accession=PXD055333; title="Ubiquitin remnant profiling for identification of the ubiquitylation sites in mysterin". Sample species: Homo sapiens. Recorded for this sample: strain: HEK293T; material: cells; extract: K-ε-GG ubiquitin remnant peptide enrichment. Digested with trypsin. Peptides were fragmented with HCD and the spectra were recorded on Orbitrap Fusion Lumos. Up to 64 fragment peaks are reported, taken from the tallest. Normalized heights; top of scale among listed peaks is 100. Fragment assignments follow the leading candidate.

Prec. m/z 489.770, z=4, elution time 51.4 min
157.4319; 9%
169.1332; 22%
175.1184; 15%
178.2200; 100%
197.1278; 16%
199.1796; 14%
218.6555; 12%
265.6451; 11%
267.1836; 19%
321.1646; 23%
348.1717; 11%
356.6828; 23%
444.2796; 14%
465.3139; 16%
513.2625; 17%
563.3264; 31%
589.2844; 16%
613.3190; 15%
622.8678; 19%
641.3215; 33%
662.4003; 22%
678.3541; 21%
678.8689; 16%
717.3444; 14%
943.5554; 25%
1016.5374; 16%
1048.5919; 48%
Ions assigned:
- 169.13: int(PV-CO)
- 175.12: y1
- 197.13: int(PV)
- 321.16: b5 2+
- 348.17: b6-NH3 2+
- 356.68: b6 2+
- 513.26: b4
- 563.33: y4
- 641.32: b5
- 662.40: y5
- 1048.59: y8
Candidate sequences:
1) MRPQQAPVSGK(gg)VFIQR - 0.90
Mods: a diglycine remnant of ubiquitin on K11
Chemical formula: C85H142N28O23S
Theoretical neutral mass: 1955.0523 Da
Cleavages seen: 7 of 15
From protein: Golgin subfamily A member 7 (GOLGA7, Q7Z5G4)
Taxon: Homo sapiens
Residues whose order the peaks leave open: M1-Q4, P7-V8, S9-K11, F13-Q15